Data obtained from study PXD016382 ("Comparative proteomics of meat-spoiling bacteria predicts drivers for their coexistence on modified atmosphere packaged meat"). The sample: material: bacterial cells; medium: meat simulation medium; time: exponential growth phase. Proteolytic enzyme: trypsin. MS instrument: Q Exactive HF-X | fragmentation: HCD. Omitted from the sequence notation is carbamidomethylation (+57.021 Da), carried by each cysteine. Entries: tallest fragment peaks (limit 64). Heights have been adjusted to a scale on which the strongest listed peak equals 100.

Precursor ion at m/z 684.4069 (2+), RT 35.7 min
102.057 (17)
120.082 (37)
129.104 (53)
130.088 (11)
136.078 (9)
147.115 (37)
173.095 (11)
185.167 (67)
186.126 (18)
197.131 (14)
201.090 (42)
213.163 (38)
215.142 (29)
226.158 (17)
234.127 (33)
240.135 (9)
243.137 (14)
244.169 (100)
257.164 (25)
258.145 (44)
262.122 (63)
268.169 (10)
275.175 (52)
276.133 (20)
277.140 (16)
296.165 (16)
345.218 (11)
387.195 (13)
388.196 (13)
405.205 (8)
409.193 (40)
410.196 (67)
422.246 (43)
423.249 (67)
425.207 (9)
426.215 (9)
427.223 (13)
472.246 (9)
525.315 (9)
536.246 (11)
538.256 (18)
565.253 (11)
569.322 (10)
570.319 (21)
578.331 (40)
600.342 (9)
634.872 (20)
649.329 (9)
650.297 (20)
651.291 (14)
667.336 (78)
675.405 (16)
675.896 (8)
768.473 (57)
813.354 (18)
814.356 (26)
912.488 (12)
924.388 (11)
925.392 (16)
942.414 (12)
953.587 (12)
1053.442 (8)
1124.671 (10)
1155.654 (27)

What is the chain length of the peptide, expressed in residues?
13 residues in total.

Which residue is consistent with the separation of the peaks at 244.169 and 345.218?
The separation is 101.049, consistent with threonine (T) at residue mass 101.048.

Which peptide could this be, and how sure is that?
* VLSDGKPVNLTPK	almost certain

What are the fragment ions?
129.104 is y1-18, 130.088 is y1-17, 147.115 is y1, 185.167 is a2, 213.163 is b2, 226.158 is y2-18, 244.169 is y2, 345.218 is y3, 472.246 is b5, 569.322 is y11-18(2+), 578.331 is y11(2+), 600.342 is b6, 634.872 is y12(2+), 675.405 is precursor-18(2+), 675.896 is precursor-17(2+), 768.473 is y7, 953.587 is y9, 1155.654 is y11

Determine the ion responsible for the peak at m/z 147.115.
m/z 147.115 is assigned as y1, that is, the last residue (K), charge 1+.

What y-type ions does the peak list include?
y1, y2, y3, y7, y9, y11 and y12.